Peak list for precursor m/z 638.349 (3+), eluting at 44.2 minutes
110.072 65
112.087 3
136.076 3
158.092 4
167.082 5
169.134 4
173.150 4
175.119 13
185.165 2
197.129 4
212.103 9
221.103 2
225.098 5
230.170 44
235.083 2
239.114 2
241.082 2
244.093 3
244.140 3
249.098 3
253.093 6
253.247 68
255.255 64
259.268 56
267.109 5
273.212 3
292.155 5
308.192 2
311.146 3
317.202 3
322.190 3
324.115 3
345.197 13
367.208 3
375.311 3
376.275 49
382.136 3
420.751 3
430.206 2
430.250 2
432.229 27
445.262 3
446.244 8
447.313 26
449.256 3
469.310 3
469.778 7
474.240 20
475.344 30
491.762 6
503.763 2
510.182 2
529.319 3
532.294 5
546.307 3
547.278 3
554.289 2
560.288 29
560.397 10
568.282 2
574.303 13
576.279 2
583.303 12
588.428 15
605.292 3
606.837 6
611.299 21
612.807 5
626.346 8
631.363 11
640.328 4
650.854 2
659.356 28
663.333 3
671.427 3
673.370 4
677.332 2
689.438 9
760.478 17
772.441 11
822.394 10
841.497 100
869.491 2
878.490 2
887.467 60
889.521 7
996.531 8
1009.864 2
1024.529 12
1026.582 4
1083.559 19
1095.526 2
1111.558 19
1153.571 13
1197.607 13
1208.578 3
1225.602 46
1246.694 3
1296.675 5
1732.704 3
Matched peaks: 376.275: y1, 447.313: y2, 560.397: y3, 689.438: y4, 760.478: y5, 889.521: y6, 445.262: y6^2, 1026.582: y7, 317.202: b1, 432.229: b2, 560.288: b3, 659.356: b4, 772.441: b5, 887.467: b6, 1024.529: b7, 1153.571: b8, 612.807: b9^2, 677.332: b10^2, 671.427: y4-H2O, 503.763: b7-H2O^2, 568.282: b8-H2O^2, 532.294: a3, 631.363: a4, 996.531: a7, 382.136: DHE internal, 110.072: imm H, 230.170: whole tag
Call: [+229.1629]-SDQVLDHEAELAK[+229.1629]
Estimated probability: 99%
Molecular formula: C77[13C]8H139N19[15N]2O28 | Share of listed intensity explained: 38% | Bond coverage: 12 of 12 | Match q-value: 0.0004 | From protein: Uncharacterized protein (KIW84_066404, A0A9D4WJV5) | Residues: 634-646 | Protein's organism: Pisum sativum | Precursor neutral mass: 1912.025 Da | Order not fixed by the main ion series: none

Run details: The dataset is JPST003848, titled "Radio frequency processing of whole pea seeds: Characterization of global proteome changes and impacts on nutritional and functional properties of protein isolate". The biological material was derived from Lathyrus oleraceus subsp. oleraceus. The sample was digested using trypsin. Spectrometer: Q Exactive.